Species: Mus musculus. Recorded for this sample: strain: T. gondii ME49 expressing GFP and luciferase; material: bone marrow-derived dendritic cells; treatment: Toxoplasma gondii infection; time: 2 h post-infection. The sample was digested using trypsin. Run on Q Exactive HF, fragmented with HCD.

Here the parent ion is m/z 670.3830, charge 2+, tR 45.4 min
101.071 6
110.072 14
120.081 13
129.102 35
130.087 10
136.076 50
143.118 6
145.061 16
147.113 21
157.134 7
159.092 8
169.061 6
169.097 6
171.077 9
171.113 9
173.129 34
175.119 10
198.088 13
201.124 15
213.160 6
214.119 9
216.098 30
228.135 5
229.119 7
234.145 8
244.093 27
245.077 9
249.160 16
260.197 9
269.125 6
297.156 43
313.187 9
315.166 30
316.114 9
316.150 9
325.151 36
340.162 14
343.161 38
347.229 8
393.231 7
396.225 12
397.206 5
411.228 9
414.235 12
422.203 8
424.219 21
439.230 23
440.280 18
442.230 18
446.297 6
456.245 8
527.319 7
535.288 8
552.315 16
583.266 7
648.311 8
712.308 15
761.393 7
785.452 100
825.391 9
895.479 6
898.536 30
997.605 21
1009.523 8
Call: EGGVVLPGNAVISK (confident)
Calculated mass: 1338.7507 Da
Explained intensity: 54%
Backbone bonds with an ion: 8 of 13
Taxon: Mus musculus
Precursor neutral mass: 1338.751 Da
Order taken from the database: E1-G3, P7-A10
Annotation: 147.11 is y1, 234.15 is y2, 347.23 is y3, 446.30 is y4, 785.45 is y8, 393.23 is y8 2+, 898.54 is y9, 997.61 is y10, 244.09 is b3, 343.16 is b4, 442.23 is b5, 129.10 is y1-H2O, 130.09 is y1-NH3, 169.06 is b2-H2O, 325.15 is b4-H2O, 424.22 is b5-H2O, 216.10 is a3, 315.17 is a4, 414.24 is a5, 214.12 is int GGV, 269.13 is int PGN, 313.19 is int GGVV, 340.16 is int PGNA, 439.23 is int PGNAV, 552.32 is int PGNAVI